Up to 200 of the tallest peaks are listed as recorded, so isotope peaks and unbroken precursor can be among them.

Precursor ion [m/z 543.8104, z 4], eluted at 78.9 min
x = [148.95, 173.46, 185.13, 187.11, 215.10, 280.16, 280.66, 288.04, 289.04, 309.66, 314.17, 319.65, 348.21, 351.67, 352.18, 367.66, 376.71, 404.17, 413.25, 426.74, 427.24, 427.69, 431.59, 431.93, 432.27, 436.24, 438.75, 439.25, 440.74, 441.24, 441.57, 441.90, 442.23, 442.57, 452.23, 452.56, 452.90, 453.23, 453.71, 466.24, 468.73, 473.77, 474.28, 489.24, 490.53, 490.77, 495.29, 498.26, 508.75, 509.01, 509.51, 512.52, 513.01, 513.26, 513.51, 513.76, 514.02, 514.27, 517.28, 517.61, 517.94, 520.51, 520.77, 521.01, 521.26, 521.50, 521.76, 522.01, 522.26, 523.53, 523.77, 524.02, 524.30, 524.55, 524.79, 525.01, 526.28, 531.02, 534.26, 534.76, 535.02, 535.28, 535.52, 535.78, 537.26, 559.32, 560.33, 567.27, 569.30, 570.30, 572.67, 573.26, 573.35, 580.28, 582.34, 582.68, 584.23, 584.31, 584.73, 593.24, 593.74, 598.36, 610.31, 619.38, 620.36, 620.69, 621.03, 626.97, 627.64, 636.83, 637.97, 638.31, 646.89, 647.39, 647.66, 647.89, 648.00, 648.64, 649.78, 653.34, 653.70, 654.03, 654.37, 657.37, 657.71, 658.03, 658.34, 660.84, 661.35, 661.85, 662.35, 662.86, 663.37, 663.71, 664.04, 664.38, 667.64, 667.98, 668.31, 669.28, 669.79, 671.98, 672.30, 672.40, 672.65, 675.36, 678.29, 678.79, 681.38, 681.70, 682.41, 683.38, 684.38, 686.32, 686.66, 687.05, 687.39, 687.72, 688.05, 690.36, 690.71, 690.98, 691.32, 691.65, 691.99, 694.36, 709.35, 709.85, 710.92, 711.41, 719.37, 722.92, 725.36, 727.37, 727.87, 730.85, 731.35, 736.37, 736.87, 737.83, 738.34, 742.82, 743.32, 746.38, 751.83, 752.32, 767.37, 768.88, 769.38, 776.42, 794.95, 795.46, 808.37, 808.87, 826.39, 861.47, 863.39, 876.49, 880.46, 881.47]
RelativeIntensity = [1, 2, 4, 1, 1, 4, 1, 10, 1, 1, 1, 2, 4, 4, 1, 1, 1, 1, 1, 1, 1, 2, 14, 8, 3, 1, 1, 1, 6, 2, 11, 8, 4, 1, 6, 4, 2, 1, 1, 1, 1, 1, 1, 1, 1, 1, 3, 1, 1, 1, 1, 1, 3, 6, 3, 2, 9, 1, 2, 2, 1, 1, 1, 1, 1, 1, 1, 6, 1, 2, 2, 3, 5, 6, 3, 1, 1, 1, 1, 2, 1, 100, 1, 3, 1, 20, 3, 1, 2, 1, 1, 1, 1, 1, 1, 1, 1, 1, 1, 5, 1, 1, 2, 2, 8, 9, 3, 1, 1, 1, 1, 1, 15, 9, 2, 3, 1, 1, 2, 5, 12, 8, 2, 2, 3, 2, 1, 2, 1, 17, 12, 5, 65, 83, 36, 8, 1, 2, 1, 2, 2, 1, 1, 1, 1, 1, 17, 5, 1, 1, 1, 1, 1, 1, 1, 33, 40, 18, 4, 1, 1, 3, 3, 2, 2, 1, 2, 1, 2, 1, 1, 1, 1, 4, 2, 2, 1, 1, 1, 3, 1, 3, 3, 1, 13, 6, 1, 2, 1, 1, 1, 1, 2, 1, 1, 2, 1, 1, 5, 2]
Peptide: IAENRPAGAPEAPILVVGNKR, 90%
Modified residues: none
Monoisotopic mass: 2171.2175 Da
Mass error: -2.3 ppm
Share of listed intensity explained: 43%
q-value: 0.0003
From protein: Ras-like protein family member 10A (Rasl10a, Q8K5A4)
Species: Mus musculus
What each peak is:
  663.71 y19 3+ iso1
  663.37 y19 3+
  687.39 y20 3+ iso1
  664.04 y19 3+ iso2
  687.05 y20 3+
  687.72 y20 3+ iso2
  646.89 y12 2+
  431.59 y12 3+
  647.39 y12 2+ iso1
  620.69 y18 3+ iso1
  431.93 y12 3+ iso1
  620.36 y18 3+
  664.38 y19 3+ iso3
  440.74 b9 2+
  880.46 b9
  688.05 y20 3+ iso3
  185.13 b2
  621.03 y18 3+ iso2
  881.47 b9 iso1
  441.24 b9 2+ iso1
  710.92 y14 2+
  474.28 y4
  376.71 b7 2+
  314.17 b3
  584.31 b5
  598.36 y11 2+
  582.68 y17 3+ iso1
  682.41 y13 2+
  573.35 y5
  582.34 y17 3+

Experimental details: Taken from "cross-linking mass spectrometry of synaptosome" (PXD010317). Taxon: Mus musculus. Cross-linking mass spectrometry with the MS-cleavable cross-linker DSSO was used to map protein-protein interactions and complex architecture in synaptosome and microsome fractions from mouse hippocampus and cerebellum. Each preparation was fractionated by strong cation exchange and the later, higher-charged fractions were analysed by LC-MS. Recorded for this sample: run type: fraction series; strain: C57BL/6; material: hippocampus; extract: synaptosome fraction; treatment: DSSO cross-linking; fraction: SCX fraction 17. Digestion of the proteins employed trypsin. Acquisition: CID on LTQ Orbitrap Elite.